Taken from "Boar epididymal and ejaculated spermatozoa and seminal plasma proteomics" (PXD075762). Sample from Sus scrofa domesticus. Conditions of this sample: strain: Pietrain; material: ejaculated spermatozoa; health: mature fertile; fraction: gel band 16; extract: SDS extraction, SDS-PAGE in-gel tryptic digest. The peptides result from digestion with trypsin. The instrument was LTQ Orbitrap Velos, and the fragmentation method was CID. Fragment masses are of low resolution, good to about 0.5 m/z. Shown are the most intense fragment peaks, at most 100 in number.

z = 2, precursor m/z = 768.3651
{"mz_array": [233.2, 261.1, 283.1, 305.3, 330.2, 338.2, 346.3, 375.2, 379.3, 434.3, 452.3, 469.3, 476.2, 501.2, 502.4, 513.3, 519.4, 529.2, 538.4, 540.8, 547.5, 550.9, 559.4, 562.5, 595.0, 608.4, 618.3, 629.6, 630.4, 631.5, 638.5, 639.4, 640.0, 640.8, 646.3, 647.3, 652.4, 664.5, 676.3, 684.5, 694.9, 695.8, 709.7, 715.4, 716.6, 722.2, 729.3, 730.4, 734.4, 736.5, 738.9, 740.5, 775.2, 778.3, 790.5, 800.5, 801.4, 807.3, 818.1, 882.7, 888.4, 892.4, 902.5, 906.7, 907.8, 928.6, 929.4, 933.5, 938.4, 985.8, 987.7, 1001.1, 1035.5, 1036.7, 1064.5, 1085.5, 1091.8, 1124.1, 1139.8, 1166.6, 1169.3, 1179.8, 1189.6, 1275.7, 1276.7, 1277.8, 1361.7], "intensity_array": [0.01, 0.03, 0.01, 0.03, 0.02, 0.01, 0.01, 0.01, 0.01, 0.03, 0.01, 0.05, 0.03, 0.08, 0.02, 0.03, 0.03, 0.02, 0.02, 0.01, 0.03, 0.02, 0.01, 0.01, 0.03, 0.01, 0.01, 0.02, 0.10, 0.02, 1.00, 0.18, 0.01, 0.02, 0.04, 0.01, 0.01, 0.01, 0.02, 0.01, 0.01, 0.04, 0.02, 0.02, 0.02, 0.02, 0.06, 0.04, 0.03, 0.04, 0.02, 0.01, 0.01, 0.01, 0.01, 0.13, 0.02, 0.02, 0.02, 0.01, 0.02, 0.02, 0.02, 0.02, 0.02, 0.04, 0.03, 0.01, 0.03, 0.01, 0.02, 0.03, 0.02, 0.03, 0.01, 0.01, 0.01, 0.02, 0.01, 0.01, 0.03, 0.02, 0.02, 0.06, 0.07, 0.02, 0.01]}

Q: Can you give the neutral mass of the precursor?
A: It is 1534.716 Da, since (m/z − 1.00728) × 2 gives that value.

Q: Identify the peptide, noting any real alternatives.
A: FLPSYQAVEYM(+31.99)R
Match probability: 0.90
Alternative assignments: none

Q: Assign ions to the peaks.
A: b2 (261.1), y3 (501.2), y3 isotope (502.4), y4 (630.4), y4 isotope (631.5), y10(2+) (638.5), y5 (729.3), b6 (736.5), y6 (800.5), y6 isotope (801.4), y7 (928.6), b9 (1035.5), y10 (1275.7)